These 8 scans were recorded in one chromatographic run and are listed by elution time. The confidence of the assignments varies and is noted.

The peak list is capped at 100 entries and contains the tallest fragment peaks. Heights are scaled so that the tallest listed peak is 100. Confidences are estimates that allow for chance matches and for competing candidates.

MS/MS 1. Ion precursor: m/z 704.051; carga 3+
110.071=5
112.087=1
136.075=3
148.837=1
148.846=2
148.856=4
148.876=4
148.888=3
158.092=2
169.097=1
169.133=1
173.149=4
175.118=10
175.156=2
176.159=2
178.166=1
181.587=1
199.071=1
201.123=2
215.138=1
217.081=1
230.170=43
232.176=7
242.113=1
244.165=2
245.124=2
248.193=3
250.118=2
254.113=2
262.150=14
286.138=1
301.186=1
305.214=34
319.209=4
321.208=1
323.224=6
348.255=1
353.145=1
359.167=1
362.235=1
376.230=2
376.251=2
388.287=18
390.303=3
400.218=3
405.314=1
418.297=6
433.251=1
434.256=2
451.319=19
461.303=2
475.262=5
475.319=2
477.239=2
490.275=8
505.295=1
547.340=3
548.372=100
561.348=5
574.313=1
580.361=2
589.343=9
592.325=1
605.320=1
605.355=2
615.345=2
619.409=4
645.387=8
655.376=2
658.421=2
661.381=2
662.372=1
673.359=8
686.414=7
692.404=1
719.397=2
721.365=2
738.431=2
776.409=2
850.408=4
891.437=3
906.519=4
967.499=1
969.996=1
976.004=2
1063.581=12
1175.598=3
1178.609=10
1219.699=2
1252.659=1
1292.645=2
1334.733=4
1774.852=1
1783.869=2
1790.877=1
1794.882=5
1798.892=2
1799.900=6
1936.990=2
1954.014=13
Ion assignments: 175.118 y1 +R | 262.150 y2 +S | 477.239 y4 +TN | 673.359 y6 +PV | 1219.699 y8 +NK(+304.21) | 1334.733 y9 +D | 418.297 b1 +(+304.21)-L | 547.340 b2 +E | 661.381 b3 +N | 776.409 b4 +N(+0.98) | 891.437 b5 +D | 719.397 b7^2 +NK(+304.21) | 158.092 y1-NH3 | 245.124 y2-NH3 | 359.167 y3-NH3 | 390.303 a1 | 112.087 Imm-R-NH3 | 305.214 intact tag
Peptide matches:
- (+304.21)-LENN(+0.98)DNK(+304.21)PVTNSR, moderate
- (+304.21)-LEN(+0.98)NDNK(+304.21)PVTNSR, very low
The peaks do not settle the modification site.

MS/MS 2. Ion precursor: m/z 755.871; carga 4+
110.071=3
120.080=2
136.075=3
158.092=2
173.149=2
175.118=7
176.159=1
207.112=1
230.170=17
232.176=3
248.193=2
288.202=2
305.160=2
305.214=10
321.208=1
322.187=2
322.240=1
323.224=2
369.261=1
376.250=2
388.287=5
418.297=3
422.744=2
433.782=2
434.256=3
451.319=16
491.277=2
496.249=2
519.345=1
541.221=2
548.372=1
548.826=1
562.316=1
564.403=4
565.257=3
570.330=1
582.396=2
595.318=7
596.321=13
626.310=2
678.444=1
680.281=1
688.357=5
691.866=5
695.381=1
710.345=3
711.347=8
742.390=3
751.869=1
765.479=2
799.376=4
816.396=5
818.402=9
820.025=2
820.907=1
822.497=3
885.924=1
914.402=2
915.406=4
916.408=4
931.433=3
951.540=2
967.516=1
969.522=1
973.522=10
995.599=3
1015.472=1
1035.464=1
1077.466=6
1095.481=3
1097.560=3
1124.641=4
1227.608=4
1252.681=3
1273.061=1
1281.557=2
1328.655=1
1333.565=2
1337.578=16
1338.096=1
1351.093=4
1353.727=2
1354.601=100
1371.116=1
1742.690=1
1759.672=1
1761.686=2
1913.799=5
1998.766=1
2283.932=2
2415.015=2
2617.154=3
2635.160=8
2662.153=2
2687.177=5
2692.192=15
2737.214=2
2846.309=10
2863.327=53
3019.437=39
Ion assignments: 451.319 y1 +K(+304.21) | 564.403 y2 +L | 678.444 y3 +N | 765.479 y4 +S | 822.497 y5 +G | 951.540 y6 +E | 626.310 y8^2 +YD(+21.98) | 2283.932 y16 | 369.261 b1^2 +(+304.21)-K(+304.21) | 433.782 b2^2 +E | 995.599 b3 +E | 1124.641 b4 +E | 691.866 b6^2 +EE | 820.907 b8^2 +EE | 1035.464 b11^2 +EYD(+21.98) | 136.075 Imm-Y | 305.214 intact tag
Peptide matches:
- (+304.21)-K(+304.21)EEEEEEEEYDEGSNLK(+304.21) with a sodium ion in place of a proton (+21.982 Da) (unlocalised), low

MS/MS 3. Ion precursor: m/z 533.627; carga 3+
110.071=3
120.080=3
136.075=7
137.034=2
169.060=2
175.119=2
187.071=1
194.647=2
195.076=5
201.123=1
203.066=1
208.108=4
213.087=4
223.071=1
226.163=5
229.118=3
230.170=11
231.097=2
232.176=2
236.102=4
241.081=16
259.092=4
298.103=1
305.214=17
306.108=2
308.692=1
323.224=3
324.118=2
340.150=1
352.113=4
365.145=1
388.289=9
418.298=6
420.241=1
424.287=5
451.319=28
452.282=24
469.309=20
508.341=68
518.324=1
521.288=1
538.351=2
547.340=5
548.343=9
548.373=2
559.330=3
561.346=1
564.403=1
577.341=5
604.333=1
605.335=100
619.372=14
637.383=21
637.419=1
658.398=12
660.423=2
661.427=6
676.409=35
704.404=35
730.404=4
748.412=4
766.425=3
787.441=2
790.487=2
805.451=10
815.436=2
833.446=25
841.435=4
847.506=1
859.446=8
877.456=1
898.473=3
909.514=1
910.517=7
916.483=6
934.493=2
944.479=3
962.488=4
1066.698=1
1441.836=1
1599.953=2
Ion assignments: 451.319 y1 +K(+304.21) | 226.163 y1^2 | 508.341 y2 +G | 637.383 y3 +E | 766.425 y4 +E | 452.282 b1 +(+304.21)-F | 605.335 b2 +H(+15.99) | 704.404 b3 +V | 833.446 b4 +E | 962.488 b5 +E | 619.372 y3-H2O | 748.412 y4-H2O | 877.456 y5-H2O | 815.436 b4-H2O | 944.479 b5-H2O | 424.287 a1 | 577.341 a2 | 676.409 a3 | 805.451 a4 | 934.493 a5 | 169.060 int. EG-H2O | 187.071 int. EG | 201.123 int. VE-CO | 229.118 int. VE | 231.097 int. EE-CO | 241.081 int. EE-H2O | 259.092 int. EE | 110.071 Imm-H | 120.080 Imm-F | 305.214 intact tag
Peptide matches:
- (+304.21)-FH(+15.99)VEEEGK(+304.21), high
Modified residues: a TMTpro tag on the N-terminus, oxidation on H2 and a TMTpro tag on K8
Monoisotopic mass: 1597.8597 Da
Matched intensity: 70%
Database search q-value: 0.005

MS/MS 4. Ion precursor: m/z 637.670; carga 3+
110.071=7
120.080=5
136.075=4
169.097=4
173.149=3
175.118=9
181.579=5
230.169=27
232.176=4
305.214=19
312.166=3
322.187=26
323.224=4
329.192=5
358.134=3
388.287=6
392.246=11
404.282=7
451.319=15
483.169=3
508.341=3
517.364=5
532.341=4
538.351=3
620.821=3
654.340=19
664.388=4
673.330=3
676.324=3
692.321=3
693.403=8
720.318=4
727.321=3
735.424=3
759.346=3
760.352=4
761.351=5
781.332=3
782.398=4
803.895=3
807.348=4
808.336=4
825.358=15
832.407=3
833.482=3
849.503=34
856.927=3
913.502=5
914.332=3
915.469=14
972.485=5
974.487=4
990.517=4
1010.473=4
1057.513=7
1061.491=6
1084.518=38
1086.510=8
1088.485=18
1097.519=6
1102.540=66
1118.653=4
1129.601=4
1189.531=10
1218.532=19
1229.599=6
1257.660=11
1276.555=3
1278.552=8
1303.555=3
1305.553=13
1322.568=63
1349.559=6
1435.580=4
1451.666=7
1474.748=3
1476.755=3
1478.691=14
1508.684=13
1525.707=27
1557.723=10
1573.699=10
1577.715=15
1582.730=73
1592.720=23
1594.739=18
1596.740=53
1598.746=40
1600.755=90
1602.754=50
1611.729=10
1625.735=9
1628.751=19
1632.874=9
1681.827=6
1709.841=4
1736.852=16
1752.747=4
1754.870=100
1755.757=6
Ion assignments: 451.319 y1 +K(+304.21) | 538.351 y2 +S | 915.469 y5 +PE(+21.98)E | 1129.601 y7 +LT | 1257.660 y8 +Q | 392.246 b1 +(+304.21)-S | 654.340 b3 +FD | 782.398 b4 +Q | 620.821 y8-NH3^2 | 120.080 Imm-F | 305.214 intact tag
Peptide matches:
- (+304.21)-SFDQLTPEESK(+304.21) and a sodium ion in place of a proton (+21.982 Da), position not fixed by the fragments, very low

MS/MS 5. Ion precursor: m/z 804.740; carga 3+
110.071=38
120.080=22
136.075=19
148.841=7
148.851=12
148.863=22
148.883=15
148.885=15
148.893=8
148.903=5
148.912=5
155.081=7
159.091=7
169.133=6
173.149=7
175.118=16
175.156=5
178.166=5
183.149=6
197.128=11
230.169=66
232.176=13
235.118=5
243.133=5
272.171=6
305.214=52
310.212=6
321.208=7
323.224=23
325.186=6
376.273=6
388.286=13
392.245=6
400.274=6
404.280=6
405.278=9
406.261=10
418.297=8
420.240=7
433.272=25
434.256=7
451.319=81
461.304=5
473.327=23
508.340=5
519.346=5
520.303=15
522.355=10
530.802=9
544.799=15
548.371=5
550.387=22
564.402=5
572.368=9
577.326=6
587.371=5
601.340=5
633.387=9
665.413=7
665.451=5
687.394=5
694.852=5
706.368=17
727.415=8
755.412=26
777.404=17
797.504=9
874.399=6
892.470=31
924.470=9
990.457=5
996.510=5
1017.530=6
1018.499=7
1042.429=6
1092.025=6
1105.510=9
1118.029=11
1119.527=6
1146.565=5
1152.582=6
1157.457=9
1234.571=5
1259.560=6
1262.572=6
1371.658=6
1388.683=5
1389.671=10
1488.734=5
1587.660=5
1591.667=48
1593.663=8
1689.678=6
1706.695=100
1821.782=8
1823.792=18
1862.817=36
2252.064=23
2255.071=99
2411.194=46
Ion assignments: 451.319 y1 +K(+304.21) | 550.387 y2 +V | 665.413 y3 +D | 1018.499 y6 +SE(+21.98)D | 1389.671 y9 +ELE | 1488.734 y10 +V | 433.272 b1 +(+304.21)-Q | 520.303 b2 +S | 577.326 b3 +G | 706.368 b4 +E | 777.404 b5 +A | 924.470 b6 +F | 1152.582 b8 +VE | 1862.817 b14 | 1371.658 y9-H2O | 405.278 a1 | 120.080 Imm-F | 305.214 intact tag
Peptide matches:
- (+304.21)-QSGEAFVELESEDDVK(+304.21) with a sodium ion in place of a proton (+21.982 Da); the site is not settled, high

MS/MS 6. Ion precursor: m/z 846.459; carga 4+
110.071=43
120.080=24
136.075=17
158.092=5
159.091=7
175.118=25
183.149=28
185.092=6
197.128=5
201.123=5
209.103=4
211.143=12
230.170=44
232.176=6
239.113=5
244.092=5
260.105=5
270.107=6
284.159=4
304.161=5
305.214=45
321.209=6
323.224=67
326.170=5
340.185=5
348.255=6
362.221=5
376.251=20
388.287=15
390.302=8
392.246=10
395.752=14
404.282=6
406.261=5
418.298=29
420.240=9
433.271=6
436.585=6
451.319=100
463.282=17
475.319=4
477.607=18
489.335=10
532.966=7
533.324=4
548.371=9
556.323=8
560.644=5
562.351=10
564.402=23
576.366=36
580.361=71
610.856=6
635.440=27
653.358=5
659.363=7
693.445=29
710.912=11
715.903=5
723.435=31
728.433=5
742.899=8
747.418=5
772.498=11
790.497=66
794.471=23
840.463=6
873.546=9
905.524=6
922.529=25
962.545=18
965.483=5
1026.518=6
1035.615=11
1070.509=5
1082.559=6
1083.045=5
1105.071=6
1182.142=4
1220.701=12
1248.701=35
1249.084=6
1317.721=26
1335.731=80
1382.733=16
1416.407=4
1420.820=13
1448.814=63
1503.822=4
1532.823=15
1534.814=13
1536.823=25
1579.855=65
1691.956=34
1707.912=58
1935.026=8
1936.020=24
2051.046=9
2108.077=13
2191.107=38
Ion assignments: 451.319 y1 +K(+304.21) | 406.261 b1 +(+304.21)-T | 463.282 b2 +G | 576.366 b3 +I | 723.435 b4 +F | 548.371 a3 | 120.080 Imm-F | 136.075 Imm-Y | 305.214 intact tag
Peptide matches:
- (+304.21)-TGIFPSNYVRPK(+304.21)DQENFGN(+0.98)ASK(+304.21), low

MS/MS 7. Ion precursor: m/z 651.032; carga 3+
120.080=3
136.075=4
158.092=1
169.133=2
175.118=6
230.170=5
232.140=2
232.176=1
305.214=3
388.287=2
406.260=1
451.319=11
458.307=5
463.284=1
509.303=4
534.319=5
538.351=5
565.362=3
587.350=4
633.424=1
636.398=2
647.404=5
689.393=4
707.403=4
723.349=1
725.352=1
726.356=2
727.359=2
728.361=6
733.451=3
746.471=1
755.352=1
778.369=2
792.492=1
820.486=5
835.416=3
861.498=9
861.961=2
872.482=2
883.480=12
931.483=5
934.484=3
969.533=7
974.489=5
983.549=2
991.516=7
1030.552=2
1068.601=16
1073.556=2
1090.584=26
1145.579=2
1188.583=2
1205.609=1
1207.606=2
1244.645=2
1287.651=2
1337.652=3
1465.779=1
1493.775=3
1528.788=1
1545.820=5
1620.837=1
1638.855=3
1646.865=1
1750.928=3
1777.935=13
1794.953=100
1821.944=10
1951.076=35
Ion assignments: 175.118 y1 +R | 232.140 y2 +G | 458.307 y4 +LL | 587.350 y5 +E | 872.482 y8 +VGE | 969.533 y9 +P | 1068.601 y10 +V | 1205.609 y11 +D(+21.98) | 1545.820 y15 | 406.260 b1 +(+304.21)-T | 463.284 b2 +G | 534.319 b3 +A | 647.404 b4 +I | 746.471 b5 +V | 883.480 b6 +D(+21.98) | 1493.775 b12 | 158.092 y1-NH3 | 1188.583 y11-NH3 | 1287.651 y12-NH3 | 1528.788 y15-NH3 | 1465.779 a12 | 1951.076 parent | 305.214 intact tag
Peptide matches:
- (+304.21)-TGAIVDVPVGEELLGR with a sodium ion in place of a proton (+21.982 Da) (unlocalised), high

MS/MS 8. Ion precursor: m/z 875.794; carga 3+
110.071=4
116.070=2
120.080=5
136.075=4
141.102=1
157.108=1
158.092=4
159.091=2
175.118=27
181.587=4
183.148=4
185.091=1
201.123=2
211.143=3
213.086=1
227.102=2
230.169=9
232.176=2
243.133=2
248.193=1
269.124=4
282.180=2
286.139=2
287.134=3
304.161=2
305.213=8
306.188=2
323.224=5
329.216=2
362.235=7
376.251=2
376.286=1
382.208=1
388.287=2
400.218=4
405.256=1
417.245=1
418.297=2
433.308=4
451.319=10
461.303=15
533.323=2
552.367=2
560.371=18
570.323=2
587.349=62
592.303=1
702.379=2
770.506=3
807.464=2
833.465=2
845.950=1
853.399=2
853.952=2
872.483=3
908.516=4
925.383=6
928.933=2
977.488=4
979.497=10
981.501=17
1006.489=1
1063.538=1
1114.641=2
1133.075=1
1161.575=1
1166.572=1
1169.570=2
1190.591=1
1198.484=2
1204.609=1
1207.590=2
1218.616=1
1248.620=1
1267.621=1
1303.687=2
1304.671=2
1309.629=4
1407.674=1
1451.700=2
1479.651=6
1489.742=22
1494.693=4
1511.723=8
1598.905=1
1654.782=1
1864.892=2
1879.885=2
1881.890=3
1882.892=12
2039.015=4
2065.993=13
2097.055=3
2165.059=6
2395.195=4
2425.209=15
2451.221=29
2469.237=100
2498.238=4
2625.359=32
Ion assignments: 175.118 y1 +R | 304.161 y2 +E | 417.245 y3 +L | 587.349 y5 +GL | 702.379 y6 +D | 872.483 y8 +GL | 1303.687 y12 | 1511.723 y14 +GE(+21.98) | 2065.993 y20 | 2165.059 y21 +V | 362.235 b1 +(+304.21)-G | 461.303 b2 +V | 560.371 b3 +V | 770.506 b5 +PL | 1114.641 b9 | 2039.015 b18 | 157.108 y1-H2O | 158.092 y1-NH3 | 287.134 y2-NH3 | 400.218 y3-NH3 | 570.323 y5-NH3 | 1494.693 y14-NH3 | 1304.671 b11-H2O | 433.308 a2 | 2625.359 parent | 282.180 int. PLA | 286.139 int. GLD | 305.213 intact tag
Peptide matches:
- (+304.21)-GVVPLAGTDGETTTQGLDGLLER with a sodium ion in place of a proton (+21.982 Da); the site is not settled, high

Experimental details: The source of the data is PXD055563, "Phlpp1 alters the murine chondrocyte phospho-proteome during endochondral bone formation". The analysed material came from Mus musculus. Sample details: material: chondrocytes; extract: total protein (unenriched); fraction: 11. The peptides come from proteins digested with trypsin. Run on Orbitrap Fusion Lumos.